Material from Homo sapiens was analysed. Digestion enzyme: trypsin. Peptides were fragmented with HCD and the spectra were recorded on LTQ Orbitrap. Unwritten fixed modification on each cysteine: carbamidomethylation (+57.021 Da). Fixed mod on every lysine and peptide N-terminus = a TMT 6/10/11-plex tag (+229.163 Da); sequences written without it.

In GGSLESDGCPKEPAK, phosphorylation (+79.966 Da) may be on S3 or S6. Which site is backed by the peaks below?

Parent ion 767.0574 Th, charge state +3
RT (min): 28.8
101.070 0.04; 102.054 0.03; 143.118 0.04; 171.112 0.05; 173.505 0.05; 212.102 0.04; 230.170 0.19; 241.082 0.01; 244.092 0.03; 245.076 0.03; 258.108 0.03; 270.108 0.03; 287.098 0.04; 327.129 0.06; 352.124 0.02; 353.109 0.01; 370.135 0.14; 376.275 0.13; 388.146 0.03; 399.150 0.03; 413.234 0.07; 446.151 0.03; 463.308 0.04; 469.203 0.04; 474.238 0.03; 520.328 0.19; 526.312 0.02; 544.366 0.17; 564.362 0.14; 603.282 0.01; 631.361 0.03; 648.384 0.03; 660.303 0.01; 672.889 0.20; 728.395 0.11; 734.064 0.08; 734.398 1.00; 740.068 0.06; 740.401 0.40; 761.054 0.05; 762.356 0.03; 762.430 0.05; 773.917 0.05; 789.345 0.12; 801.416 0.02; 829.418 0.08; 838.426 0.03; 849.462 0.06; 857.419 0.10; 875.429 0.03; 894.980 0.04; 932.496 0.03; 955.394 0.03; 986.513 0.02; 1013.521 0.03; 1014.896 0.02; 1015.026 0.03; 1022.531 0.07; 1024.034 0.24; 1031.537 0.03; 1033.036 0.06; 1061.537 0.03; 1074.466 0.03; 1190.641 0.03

y10(2+) at 773.917 and y12(2+) at 894.980 can be explained by S3 but not by S6. Localized to S3: GGS(ph)LESDGCPKEPAK.

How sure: 0.99
Peak labels: y1 at 376.275; y3 at 544.366; y6(2+) at 564.362; y8(2+) at 672.889; y10(2+) at 773.917; y12(2+) at 894.980; b7 at 955.394; b3-98 at 413.234; b4-98 at 526.312; b7-98 at 857.419; b9-98 at 1074.466; b12-98(2+) at 829.418; precursor-98(3+) at 734.398; precursor-18(3+) at 761.054; imm. E at 102.054; intact tag at 230.170